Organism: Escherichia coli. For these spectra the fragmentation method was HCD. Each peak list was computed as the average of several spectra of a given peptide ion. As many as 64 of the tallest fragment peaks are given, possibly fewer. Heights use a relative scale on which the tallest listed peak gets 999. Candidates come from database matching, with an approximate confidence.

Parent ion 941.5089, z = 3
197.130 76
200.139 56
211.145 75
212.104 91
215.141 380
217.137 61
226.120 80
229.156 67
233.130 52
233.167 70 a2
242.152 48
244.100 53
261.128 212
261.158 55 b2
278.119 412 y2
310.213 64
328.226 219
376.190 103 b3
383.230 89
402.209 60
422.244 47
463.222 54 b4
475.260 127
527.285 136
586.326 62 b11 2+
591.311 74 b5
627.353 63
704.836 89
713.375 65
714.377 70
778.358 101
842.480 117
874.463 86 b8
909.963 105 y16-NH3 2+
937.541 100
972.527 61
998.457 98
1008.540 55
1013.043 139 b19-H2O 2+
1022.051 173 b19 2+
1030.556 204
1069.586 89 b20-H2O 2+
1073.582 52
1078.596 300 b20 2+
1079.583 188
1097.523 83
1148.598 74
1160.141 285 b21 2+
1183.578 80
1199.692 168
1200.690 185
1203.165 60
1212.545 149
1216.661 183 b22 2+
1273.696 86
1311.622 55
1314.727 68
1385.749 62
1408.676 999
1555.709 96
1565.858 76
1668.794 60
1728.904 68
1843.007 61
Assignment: FLDSKPSVLALNIQRGDSTIYLLMQ
Posterior probability: 0.90
Modifications: none
Formula: C127H208N32O38S
Cleavages seen: 11 of 24
Stretches of unproven order: F1-L2, P6-V8, L9-L11, N12-T19, M24-Q25